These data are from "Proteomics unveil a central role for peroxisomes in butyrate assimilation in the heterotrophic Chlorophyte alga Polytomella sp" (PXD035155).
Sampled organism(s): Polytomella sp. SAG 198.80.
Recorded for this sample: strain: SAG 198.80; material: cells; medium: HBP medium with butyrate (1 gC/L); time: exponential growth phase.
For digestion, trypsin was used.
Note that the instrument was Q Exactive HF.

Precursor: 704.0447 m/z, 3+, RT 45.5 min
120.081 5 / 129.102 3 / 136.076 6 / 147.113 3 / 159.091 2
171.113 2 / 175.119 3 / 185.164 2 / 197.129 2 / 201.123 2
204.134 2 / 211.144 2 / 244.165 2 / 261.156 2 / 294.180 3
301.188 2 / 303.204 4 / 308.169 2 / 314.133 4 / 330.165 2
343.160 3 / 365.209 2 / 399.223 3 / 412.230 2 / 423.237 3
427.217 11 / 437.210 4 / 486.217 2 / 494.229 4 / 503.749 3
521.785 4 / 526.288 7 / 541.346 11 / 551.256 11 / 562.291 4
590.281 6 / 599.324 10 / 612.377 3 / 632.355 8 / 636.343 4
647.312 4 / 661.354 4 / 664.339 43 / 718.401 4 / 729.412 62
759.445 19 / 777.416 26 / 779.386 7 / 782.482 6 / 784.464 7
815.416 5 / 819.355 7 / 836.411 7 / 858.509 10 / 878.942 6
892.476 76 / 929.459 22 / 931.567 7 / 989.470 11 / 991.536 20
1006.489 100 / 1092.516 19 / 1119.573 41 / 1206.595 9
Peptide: AVHENILNDLVYPSEIVGK
Match probability: 0.99
Mods: none
Theoretical neutral mass: 2109.1106 Da
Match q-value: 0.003
Protein match: 40S ribosomal protein S7 (PPAR00522_LOCUS22298, A0A7S0YU64)
Observed mass: 2109.112 Da
Residues the ladder does not order: A1-V2, N8-D9, S14-I16
Labelled peaks:
120.081 5 <n/a> / 129.102 3 <y1-H2O> / 136.076 6 <Y immonium> / 147.113 3 <y1> / 159.091 2 <n/a>
171.113 2 <b2> / 175.119 3 <n/a> / 185.164 2 <n/a> / 197.129 2 <n/a> / 201.123 2 <n/a>
204.134 2 <y2> / 211.144 2 <n/a> / 244.165 2 <n/a> / 261.156 2 <n/a> / 294.180 3 <n/a>
301.188 2 <n/a> / 303.204 4 <y3> / 308.169 2 <b3> / 314.133 4 <PSE internal> / 330.165 2 <SEI internal>
343.160 3 <LND internal> / 365.209 2 <y7 2+> / 399.223 3 <EIVG internal> / 412.230 2 <n/a> / 423.237 3 <n/a>
427.217 11 <PSEI internal> / 437.210 4 <b4> / 486.217 2 <n/a> / 494.229 4 <n/a> / 503.749 3 <b9 2+>
521.785 4 <n/a> / 526.288 7 <PSEIV internal> / 541.346 11 <n/a> / 551.256 11 <b5> / 562.291 4 <n/a>
590.281 6 <n/a> / 599.324 10 <n/a> / 612.377 3 <n/a> / 632.355 8 <y6> / 636.343 4 <a6>
647.312 4 <b6-NH3> / 661.354 4 <n/a> / 664.339 43 <b6> / 718.401 4 <n/a> / 729.412 62 <y7>
759.445 19 <n/a> / 777.416 26 <b7> / 779.386 7 <n/a> / 782.482 6 <n/a> / 784.464 7 <n/a>
815.416 5 <n/a> / 819.355 7 <n/a> / 836.411 7 <n/a> / 858.509 10 <n/a> / 878.942 6 <n/a>
892.476 76 <y8> / 929.459 22 <n/a> / 931.567 7 <n/a> / 989.470 11 <b9-NH3> / 991.536 20 <y9>
1006.489 100 <b9> / 1092.516 19 <n/a> / 1119.573 41 <b10> / 1206.595 9 <n/a>